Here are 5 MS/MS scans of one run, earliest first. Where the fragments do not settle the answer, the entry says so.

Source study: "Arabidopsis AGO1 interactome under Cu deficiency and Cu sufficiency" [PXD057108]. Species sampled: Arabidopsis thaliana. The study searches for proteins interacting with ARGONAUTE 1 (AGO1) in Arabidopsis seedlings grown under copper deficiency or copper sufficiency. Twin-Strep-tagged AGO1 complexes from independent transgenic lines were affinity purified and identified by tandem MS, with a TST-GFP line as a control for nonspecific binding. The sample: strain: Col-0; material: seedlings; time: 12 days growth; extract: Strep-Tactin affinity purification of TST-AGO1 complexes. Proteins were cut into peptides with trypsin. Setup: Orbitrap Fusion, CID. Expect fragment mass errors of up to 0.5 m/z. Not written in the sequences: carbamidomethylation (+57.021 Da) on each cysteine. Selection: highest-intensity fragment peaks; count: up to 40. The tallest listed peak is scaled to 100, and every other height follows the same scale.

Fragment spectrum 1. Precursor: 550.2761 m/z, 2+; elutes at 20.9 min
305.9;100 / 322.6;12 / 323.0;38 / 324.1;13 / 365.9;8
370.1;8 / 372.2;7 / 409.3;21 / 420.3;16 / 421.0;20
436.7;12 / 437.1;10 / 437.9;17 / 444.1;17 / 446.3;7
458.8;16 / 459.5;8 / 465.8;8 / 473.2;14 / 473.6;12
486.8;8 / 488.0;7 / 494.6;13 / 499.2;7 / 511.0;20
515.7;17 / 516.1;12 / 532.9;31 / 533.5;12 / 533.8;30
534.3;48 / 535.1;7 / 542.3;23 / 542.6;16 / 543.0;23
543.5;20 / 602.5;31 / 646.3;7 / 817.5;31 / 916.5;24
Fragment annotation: none made
ID: none found
Observed mass: 1098.538 Da

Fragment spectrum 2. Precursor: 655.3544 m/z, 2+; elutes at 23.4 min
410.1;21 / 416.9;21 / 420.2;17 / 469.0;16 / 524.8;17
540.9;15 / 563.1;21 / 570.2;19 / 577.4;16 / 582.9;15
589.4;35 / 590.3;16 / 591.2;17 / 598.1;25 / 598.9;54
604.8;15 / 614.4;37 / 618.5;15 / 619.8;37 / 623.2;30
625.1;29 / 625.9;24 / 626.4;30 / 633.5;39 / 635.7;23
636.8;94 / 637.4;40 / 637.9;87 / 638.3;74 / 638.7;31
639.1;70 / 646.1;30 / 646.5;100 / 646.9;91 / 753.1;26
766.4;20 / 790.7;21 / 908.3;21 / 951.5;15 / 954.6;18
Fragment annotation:
  577.4 y11(2+)
  646.5 parent-H2O(2+)
  951.5 b9
ID: RPGTPSLNQSPR
Probability: 0.40
Close rivals: nothing close
Observed mass: 1308.694 Da

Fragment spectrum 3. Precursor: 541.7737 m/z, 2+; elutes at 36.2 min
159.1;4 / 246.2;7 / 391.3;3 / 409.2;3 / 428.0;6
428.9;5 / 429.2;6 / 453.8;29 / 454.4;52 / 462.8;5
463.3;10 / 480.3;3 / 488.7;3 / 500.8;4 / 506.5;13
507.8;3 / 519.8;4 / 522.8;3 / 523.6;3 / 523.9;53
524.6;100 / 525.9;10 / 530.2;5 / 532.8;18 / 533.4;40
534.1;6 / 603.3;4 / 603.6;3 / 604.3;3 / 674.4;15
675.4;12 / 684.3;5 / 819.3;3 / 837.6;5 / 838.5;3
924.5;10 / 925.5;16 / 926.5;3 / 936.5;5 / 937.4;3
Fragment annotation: none made
ID: no confident match
Observed mass: 1081.533 Da

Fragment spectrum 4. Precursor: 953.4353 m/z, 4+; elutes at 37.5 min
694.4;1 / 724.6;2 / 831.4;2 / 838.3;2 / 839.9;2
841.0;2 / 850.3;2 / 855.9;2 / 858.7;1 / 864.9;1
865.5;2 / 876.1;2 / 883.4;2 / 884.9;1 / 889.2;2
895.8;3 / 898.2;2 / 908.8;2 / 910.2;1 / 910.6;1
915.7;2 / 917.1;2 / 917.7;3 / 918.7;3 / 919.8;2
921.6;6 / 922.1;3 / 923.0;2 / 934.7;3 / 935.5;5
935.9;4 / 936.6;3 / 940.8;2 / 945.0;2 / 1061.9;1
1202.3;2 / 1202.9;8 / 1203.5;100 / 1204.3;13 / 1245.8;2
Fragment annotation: none made
ID: unidentified
Observed mass: 3809.712 Da

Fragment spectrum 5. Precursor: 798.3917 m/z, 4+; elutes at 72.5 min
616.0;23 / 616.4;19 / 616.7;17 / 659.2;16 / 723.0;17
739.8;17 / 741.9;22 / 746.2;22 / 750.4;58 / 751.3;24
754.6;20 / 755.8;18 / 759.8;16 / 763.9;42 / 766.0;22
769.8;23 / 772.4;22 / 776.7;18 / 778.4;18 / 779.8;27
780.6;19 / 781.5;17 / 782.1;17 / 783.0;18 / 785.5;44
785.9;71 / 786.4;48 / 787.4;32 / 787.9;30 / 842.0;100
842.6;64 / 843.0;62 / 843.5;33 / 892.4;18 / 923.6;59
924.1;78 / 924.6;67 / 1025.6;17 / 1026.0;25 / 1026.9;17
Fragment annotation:
  785.9 y14(2+)
  842.0 y15(2+)
  923.6 y16(2+)
  1025.6 y18(2+)
ID: QYNLDNMM[Oxidation]DGFYIAPAFMDKLVVHITK
Probability: 0.30
Close rivals: QYNLDNM[Oxidation]MDGFYIAPAFMDKLVVHITK 0.30
Observed mass: 3189.538 Da